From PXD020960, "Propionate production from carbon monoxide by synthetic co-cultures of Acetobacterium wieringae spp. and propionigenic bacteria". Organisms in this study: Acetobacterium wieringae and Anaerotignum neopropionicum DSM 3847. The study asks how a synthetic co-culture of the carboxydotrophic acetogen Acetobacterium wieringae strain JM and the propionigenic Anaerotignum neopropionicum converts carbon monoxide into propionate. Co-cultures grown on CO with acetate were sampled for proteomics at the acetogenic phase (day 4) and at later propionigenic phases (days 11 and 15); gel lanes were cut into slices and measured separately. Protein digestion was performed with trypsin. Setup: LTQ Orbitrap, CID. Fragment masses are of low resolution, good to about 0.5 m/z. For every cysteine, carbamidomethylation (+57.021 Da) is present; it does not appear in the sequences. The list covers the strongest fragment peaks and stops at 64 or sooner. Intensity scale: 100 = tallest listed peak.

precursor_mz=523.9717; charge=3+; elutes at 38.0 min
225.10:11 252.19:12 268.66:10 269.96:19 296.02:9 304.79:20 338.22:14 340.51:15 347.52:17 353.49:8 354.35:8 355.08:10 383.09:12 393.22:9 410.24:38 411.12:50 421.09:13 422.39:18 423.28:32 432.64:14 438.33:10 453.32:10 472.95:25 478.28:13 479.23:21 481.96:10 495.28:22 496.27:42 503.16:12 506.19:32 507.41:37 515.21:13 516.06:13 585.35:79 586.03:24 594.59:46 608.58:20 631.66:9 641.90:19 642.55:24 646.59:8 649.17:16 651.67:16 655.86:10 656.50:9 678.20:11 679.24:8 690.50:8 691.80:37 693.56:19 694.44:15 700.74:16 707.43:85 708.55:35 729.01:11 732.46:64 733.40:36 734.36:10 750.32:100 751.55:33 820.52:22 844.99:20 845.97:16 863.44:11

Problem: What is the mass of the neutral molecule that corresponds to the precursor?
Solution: 1568.893 Da, from (m/z − 1.00728) × 3.

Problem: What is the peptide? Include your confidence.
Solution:
#1 LGVIPQVLGSPNFTK | confident

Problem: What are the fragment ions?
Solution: y7 = 750.32 | b7 = 707.43 | b8(2+) = 411.12 | y11(2+) = 594.59 | b7 iso1 = 708.55 | b8 = 820.52 | b3-18 = 252.19 | y14(2+) = 729.01 | y8 = 863.44 | y9(2+) = 481.96

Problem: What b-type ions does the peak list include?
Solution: b7 and b8.

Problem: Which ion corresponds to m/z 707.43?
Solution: m/z 707.43 is due to b7, that is, the first 7 residues (LGVIPQV), charge 1+.